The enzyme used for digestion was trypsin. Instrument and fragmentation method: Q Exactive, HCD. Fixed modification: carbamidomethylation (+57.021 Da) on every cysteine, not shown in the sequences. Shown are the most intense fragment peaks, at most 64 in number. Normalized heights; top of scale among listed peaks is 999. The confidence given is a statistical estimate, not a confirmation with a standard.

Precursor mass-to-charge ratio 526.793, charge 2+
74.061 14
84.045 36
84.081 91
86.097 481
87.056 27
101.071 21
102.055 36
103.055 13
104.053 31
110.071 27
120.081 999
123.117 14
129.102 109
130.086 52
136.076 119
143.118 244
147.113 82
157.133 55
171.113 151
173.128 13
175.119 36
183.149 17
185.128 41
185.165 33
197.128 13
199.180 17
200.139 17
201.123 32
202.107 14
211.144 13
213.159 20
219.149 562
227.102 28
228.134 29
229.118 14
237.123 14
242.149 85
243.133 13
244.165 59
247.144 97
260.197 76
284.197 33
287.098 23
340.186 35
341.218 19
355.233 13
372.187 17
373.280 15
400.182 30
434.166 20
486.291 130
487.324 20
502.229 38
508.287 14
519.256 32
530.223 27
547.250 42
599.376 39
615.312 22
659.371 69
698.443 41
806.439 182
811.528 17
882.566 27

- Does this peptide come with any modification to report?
  No, none.

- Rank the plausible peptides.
  FVFGDNLLK (almost certain, 99%)

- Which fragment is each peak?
  84.08: imm K-NH3
86.10: imm L/I
87.06: imm N
120.08: imm F
129.10: y1-H2O
130.09: y1-NH3
147.11: y1
200.14: NL-CO internal
219.15: a2
228.13: NL internal
244.17: y4++
247.14: b2
260.20: y2
287.10: GDN internal
341.22: NLL internal
373.28: y3
400.18: GDNL internal
434.17: FGDN internal
487.32: y4
659.37: y6
806.44: y7
Probably mixed in: AVALVLPELK (2+, m/z 526.84): b2 171.11, b3 242.15, b4 355.23, y4 486.29, y5 599.38, y6 698.44, y7 811.53, y8 882.57